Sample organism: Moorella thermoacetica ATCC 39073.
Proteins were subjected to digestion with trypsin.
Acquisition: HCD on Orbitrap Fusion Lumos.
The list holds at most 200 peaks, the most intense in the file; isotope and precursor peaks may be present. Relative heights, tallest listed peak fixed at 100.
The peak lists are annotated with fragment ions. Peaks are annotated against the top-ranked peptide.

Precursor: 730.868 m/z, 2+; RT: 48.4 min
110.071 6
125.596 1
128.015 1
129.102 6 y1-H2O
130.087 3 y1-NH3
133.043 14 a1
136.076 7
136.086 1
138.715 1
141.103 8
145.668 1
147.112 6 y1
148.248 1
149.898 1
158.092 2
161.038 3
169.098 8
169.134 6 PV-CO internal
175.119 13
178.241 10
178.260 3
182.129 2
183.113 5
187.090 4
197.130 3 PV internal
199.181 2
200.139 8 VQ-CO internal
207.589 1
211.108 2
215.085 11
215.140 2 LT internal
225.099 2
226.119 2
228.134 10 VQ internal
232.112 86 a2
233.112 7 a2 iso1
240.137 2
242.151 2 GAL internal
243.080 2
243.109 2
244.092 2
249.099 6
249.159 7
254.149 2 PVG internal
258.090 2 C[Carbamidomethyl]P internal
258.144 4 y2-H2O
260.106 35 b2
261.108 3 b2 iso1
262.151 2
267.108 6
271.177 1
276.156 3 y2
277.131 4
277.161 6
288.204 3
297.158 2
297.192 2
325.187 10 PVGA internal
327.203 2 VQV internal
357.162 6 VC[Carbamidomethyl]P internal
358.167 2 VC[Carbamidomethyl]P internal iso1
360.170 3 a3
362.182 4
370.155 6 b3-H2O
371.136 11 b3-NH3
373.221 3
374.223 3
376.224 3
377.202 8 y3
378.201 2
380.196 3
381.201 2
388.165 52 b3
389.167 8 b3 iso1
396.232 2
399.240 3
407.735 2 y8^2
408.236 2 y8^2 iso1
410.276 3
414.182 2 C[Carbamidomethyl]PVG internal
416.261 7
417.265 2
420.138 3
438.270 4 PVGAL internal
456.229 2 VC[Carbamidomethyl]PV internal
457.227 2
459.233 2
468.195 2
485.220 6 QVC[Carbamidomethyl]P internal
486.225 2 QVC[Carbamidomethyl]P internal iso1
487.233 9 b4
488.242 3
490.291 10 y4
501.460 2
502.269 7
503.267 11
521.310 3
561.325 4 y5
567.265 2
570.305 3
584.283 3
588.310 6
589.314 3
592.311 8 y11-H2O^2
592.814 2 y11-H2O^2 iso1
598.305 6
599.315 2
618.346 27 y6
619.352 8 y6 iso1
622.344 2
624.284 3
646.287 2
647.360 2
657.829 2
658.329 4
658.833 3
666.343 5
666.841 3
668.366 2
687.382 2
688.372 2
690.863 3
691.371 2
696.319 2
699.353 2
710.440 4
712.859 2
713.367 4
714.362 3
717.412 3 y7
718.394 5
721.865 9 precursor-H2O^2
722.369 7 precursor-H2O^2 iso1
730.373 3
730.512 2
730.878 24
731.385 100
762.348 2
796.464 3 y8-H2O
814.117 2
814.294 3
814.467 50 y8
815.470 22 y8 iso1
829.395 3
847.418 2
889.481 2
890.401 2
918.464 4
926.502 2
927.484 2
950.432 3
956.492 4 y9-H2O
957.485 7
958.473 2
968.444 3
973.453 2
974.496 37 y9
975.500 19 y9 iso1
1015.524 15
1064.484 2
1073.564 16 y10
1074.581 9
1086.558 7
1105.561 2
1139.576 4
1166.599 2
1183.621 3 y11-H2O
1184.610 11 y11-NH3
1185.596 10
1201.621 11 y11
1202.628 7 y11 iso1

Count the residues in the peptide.
Number of residues: 13.

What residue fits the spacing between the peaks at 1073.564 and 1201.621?
The residue mass of glutamine (Q) is 128.059, which matches the gap of 128.057.

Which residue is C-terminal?
Lysine, i.e. K.

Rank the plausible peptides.
* C[Carbamidomethyl]VQVC[Carbamidomethyl]PVGALTEK [0.99]

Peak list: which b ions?
b2, b3 and b4.

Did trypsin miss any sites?
No missed sites.